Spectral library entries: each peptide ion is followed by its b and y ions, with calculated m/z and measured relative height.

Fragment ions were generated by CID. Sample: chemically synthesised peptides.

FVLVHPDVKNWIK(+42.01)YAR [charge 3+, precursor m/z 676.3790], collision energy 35
```text
[246.16,2] [y2];
[247.14,14] [b2];
[298.68,2] [b5(2+)];
[360.23,12] [b3];
[409.22,6] [y3];
[439.75,4] [y6(2+)];
[454.26,1] [b8(2+)];
[459.30,6] [b4];
[496.77,4] [y7(2+)];
[518.30,3] [b9(2+)];
[560.82,5] [y8(2+)];
[575.32,4] [b10(2+)];
[579.32,17] [y4];
[596.36,22] [b5];
[610.35,37] [y9(2+)];
[667.86,23] [y10(2+)];
[668.36,5] [b11(2+)];
[692.41,15] [y5];
[693.41,4] [b6];
[716.39,74] [y11(2+)];
[724.91,6] [b12(2+)];
[784.92,61] [y12(2+)];
[808.44,22] [b7];
[809.96,3] [b13(2+)];
[834.45,33] [y13(2+)];
[878.49,10] [y6];
[891.49,100] [b14(2+)];
[907.50,6] [b8];
[927.01,3] [b15(2+)];
[940.53,3] [y15(2+)];
[992.53,12] [y7];
[1035.60,8] [b9];
[1120.63,2] [y8];
[1149.64,2] [b10];
[1219.69,1] [y9];
[1334.72,3] [y10];
[1335.72,1] [b11];
[1431.77,2] [y11]
```

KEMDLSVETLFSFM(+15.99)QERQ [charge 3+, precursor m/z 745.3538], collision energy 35
```text
[303.18,9] [y2];
[354.16,1] [y5(2+)];
[427.69,2] [y6(2+)];
[432.22,6] [y3];
[471.21,6] [y7(2+)];
[504.21,2] [b4];
[517.25,4] [b9(2+)];
[544.75,7] [y8(2+)];
[560.28,11] [y4];
[573.79,4] [b10(2+)];
[601.29,4] [y9(2+)];
[617.30,5] [b5];
[647.32,9] [b11(2+)];
[651.81,2] [y10(2+)];
[690.84,12] [b12(2+)];
[704.33,2] [b6];
[707.31,13] [y5];
[716.33,3] [y11(2+)];
[764.37,2] [b13(2+)];
[765.87,1] [y12(2+)];
[803.40,3] [b7];
[809.38,2] [y13(2+)];
[837.89,4] [b14(2+)];
[854.38,9] [y6];
[865.92,2] [y14(2+)];
[901.92,8] [b15(2+)];
[923.44,3] [y15(2+)];
[932.44,3] [b8];
[941.41,17] [y7];
[966.44,27] [b16(2+)];
[988.96,3] [y16(2+)];
[1033.49,5] [b9];
[1044.49,100] [b17(2+)];
[1053.48,2] [y17(2+)];
[1088.48,10] [y8];
[1146.57,7] [b10];
[1293.64,3] [b11]
```

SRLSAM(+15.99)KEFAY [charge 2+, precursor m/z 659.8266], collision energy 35
```text
[244.14,13] [b2];
[253.12,7] [y2];
[258.15,5] [b5(2+)];
[329.17,6] [y5(2+)];
[331.67,1] [b6(2+)];
[357.22,9] [b3];
[395.72,9] [b7(2+)];
[400.19,8] [y3];
[438.20,2] [y7(2+)];
[444.26,23] [b4];
[460.24,34] [b8(2+)];
[481.72,4] [y8(2+)];
[515.29,41] [b5];
[529.23,7] [y4];
[533.77,58] [b9(2+)];
[569.29,100] [b10(2+)];
[616.31,4] [y10(2+)];
[662.33,26] [b6];
[790.42,36] [b7];
[804.36,3] [y6];
[875.40,2] [y7];
[919.47,38] [b8];
[962.43,3] [y8];
[1066.54,6] [b9];
[1075.51,4] [y9];
[1137.57,2] [b10]
```

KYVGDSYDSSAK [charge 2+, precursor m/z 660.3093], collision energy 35
```text
[218.15,2] [y2];
[292.17,11] [b2];
[391.23,7] [b3];
[392.21,39] [y4];
[448.26,3] [b4];
[464.71,1] [b8(2+)];
[507.24,5] [y5];
[514.73,1] [y10(2+)];
[563.28,22] [b5];
[596.26,5] [y11(2+)];
[650.31,3] [b6];
[670.30,5] [y6];
[757.34,36] [y7];
[813.38,4] [b7];
[872.36,10] [y8];
[928.40,38] [b8];
[929.38,83] [y9];
[1015.44,4] [b9];
[1028.45,100] [y10];
[1102.47,4] [b10];
[1173.51,18] [b11];
[1191.52,93] [y11]
```